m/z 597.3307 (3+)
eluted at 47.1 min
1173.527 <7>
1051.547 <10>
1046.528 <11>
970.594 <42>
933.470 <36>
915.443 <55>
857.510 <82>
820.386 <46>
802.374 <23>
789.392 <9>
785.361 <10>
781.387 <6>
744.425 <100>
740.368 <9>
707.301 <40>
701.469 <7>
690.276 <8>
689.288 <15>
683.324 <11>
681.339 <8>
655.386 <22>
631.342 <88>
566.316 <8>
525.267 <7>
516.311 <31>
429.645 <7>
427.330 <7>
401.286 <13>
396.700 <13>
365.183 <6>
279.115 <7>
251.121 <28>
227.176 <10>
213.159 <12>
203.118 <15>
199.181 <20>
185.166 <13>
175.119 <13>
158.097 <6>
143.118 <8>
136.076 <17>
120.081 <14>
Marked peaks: [(175.119, "y1"), (401.286, "y3"), (516.311, "y4"), (631.342, "y5"), (744.425, "y6"), (857.510, "y7"), (970.594, "y8"), (707.301, "b6"), (820.386, "b7"), (933.470, "b8"), (689.288, "b6-H2O"), (690.276, "b6-NH3"), (802.374, "b7-H2O"), (199.181, "int(II-CO)"), (227.176, "int(II)"), (136.076, "immonium Y")]
Candidate sequences:
  EGDKNYIIILDDLIR, probability 99%
PTMs: none | Precursor mass error: +4.5 ppm | Backbone bonds with an ion: 8 of 14 | Protein: Polyphosphate kinase (ppk, F0RIP0) | Residues: 198-212 | Species: Cellulophaga lytica | Precursor neutral mass: 1788.970 Da

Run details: Species in the dataset: Cellulophaga lytica and Pseudosulfitobacter pseudonitzschiae. Cells harvested from RMAR agar plates, lysed in SDS/DTT buffer by sonication, digested using protein aggregation capture on microparticles; nano-LC (nLC1000) Orbitrap Exploris 480 data-dependent MS/MS, label-free quantification with MaxQuant. Conditions of this sample: material: cells from agar colonies; medium: RMAR agar (1.2% agar). Proteins were proteolysed with trypsin. Peptides were fragmented with HCD and the spectra were recorded on Orbitrap Exploris 480.